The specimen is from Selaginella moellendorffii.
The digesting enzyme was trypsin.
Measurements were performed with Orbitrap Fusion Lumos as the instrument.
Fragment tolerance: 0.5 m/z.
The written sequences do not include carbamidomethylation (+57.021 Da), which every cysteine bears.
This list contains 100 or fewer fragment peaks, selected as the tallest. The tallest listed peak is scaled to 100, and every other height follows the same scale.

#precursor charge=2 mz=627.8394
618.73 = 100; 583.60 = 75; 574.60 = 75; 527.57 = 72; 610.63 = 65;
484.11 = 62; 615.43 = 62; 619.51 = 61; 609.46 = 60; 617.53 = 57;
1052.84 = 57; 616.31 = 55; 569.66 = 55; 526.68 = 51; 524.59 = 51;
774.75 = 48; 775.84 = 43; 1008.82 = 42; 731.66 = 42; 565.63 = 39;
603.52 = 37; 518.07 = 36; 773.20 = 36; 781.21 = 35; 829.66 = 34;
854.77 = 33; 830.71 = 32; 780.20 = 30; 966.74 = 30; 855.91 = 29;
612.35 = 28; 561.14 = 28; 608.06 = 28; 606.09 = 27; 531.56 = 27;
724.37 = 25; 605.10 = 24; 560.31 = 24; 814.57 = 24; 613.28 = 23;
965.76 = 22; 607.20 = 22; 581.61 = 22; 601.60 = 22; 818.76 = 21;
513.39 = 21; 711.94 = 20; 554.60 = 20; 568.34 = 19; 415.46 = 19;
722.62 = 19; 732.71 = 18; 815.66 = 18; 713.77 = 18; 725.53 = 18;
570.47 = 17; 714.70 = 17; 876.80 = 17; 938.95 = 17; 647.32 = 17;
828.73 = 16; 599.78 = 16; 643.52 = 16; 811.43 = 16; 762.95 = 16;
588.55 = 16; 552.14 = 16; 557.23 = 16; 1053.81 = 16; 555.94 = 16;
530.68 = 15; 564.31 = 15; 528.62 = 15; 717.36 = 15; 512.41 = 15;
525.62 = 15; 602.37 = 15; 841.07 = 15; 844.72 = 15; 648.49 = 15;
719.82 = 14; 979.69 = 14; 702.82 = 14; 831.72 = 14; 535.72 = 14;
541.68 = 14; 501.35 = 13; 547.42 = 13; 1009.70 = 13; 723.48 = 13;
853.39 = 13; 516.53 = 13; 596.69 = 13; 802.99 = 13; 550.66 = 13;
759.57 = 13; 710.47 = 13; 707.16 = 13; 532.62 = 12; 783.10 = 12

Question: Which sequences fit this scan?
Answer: FVKGVAESFSLA 0.99

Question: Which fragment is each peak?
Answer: b4-NH3 (415.46), y5 (524.59), y5 iso1 (525.62), b5 (531.56), b5 iso1 (532.62), b7 (731.66), b7 iso1 (732.71), b8 (818.76), b9 (965.76), y10 (1008.82), y10 iso1 (1009.70), b10 (1052.84), b10 iso1 (1053.81)

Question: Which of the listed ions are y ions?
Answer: y5 and y10.